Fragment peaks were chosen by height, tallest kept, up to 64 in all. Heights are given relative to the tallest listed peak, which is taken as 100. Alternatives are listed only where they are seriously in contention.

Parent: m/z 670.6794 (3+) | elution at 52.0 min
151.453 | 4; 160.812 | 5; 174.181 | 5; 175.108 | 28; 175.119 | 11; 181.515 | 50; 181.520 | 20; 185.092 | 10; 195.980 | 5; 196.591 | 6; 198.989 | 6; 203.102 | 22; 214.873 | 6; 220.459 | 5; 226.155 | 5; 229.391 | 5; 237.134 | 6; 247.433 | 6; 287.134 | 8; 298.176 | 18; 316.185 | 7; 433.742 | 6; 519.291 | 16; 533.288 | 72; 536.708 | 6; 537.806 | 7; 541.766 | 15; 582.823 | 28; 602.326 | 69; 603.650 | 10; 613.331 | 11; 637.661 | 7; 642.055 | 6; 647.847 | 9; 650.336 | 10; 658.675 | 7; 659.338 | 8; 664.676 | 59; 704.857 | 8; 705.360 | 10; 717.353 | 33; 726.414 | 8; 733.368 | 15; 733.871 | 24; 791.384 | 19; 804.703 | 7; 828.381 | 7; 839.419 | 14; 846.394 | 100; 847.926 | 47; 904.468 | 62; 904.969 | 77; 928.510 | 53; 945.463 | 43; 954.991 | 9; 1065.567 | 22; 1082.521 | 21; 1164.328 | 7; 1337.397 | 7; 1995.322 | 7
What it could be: {"TTLLDRLDHVEDGLQER": 0.99}
Modified residues: none
Formula: C84H140N26O31
Precursor mass error: -0.7 ppm
Backbone bonds with an ion: 12 of 16
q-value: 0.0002
Protein: Uncharacterized protein (CHLRE_12g483800v5, A0A2K3D1M4)
Organism: Chlamydomonas reinhardtii
Measured neutral mass: 2009.016 Da
Peak labels: 175.119 = y_1, 602.326 = y_5, 717.353 = y_6, 846.394 = y_7, 945.463 = y_8, 1082.521 = y_9, 541.766 = y_9 2+, 733.871 = y_12 2+, 791.384 = y_13 2+, 847.926 = y_14 2+, 904.468 = y_15 2+, 954.991 = y_16 2+, 203.102 = b_2, 316.185 = b_3, 928.510 = b_8, 1065.567 = b_9, 533.288 = b_9 2+, 582.823 = b_10 2+, 704.857 = b_12 2+, 733.368 = b_13 2+, 287.134 = y_2-NH3, 828.381 = y_7-H2O, 839.419 = y_14-NH3 2+, 185.092 = b_2-H2O, 298.176 = b_3-H2O, 175.108 = a_2, 664.676 = p-H2O 3+, 237.134 = HV internal, 705.360 = b_12 2+ iso1, 904.969 = y_15 2+ iso1

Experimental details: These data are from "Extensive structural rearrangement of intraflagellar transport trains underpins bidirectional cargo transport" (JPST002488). organism=Chlamydomonas reinhardtii. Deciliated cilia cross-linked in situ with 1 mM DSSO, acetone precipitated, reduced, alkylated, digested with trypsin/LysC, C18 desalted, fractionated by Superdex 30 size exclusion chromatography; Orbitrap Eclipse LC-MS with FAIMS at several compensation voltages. Sample conditions: strain: CC-4422 (dhc1b-3, mt+); genotype: dhc1b-3 temperature-sensitive dynein-2 heavy chain mutant; material: cilia; treatment: 34 °C for 10 hours, in situ DSSO cross-linking; medium: Tris-acetate-phosphate (TAP); extract: DSSO cross-linked peptides, size exclusion chromatography fraction; fraction: SEC C4. The protease used was trypsin. Measurements were performed with Orbitrap Eclipse as the instrument.